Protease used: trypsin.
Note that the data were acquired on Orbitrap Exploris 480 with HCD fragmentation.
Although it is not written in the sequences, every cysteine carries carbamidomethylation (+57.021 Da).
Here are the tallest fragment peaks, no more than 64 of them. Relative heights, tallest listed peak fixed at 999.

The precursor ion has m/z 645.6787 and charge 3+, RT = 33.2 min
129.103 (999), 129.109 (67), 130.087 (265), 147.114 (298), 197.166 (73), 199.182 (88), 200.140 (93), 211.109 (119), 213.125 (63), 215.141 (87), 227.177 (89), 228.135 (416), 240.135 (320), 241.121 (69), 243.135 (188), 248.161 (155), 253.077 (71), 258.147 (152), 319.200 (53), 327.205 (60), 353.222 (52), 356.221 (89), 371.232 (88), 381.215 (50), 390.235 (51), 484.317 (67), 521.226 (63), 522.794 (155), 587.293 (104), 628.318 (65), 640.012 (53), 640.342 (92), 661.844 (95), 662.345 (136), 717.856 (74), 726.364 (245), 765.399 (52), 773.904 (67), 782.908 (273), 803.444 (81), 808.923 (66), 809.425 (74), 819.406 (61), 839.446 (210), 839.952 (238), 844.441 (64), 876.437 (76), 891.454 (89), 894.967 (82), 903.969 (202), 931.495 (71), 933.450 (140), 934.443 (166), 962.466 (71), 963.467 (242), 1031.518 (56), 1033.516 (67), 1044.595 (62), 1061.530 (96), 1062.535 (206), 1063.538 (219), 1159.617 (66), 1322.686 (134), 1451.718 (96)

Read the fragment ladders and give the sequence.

Taking the precursor at m/z 645.6787 with its charge of 3+, we get a neutral mass of 1934.014 Da.

y series read C-terminus first; origin at water plus a proton (19.018):
y1 147.114: +128.096 = K
y2 248.161: +101.047 = T
y3 319.200: +71.039 = A
y4 390.235: +71.035 = A
y 803.444: +413.209 = residues not identified by this step
y 931.495: +128.051 = Q
y 1044.595: +113.100 = L/I
y 1159.617: +115.022 = D
y 1322.686: +163.069 = Y
y 1451.718: +129.032 = E
The last y ion falls 483.30 short of MH+, which corresponds to residues not identified by this step

b series (read from the N-terminus; start 1.007, a proton):
b2 258.147: +257.140 = a gap that may be E + K, or R + T (this step gives no order)
b3 371.232: +113.085 = L/I
b4 484.317: +113.085 = L/I
b 891.454: +407.137 = residues not identified by this step

Partial sequence: [257.140 Da]LLEYDLQ[413.209 Da]AATK. Any L could be I.

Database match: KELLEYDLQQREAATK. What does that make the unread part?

KE accounts for the 257.140 gap (calc. 257.138).
QRE accounts for the 413.209 gap (calc. 413.202).
Peptide mass: 1934.011 Da (calculated).

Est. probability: 99%
Explained peaks:
  129.10 y1-H2O
  130.09 y1-NH3
  147.11 y1
  199.18 int(LL-CO)
  215.14 int(EL-CO)
  227.18 int(LL)
  240.14 b2-H2O
  241.12 b2-NH3
  243.14 int(EL)
  248.16 y2
  258.15 b2
  319.20 y3
  353.22 b3-H2O
  356.22 int(ELL)
  371.23 b3
  390.24 y4
  484.32 b4
  521.23 int(LEYD)
  522.79 y9^2
  640.01 precursor-NH3^3
  640.34 precursor-NH3^3 isotope
  661.84 y11^2
  662.35 y11^2 isotope
  717.86 y12-NH3^2
  726.36 y12^2
  773.90 y13-H2O^2
  782.91 y13^2
  803.44 y7
  808.92 b13^2
  809.43 b13^2 isotope
  839.45 y14^2
  839.95 y14^2 isotope
  844.44 b14^2
  891.45 b7
  894.97 b15^2
  903.97 y15^2
  931.50 y8
  1044.60 y9
  1159.62 y10
  1322.69 y11
  1451.72 y12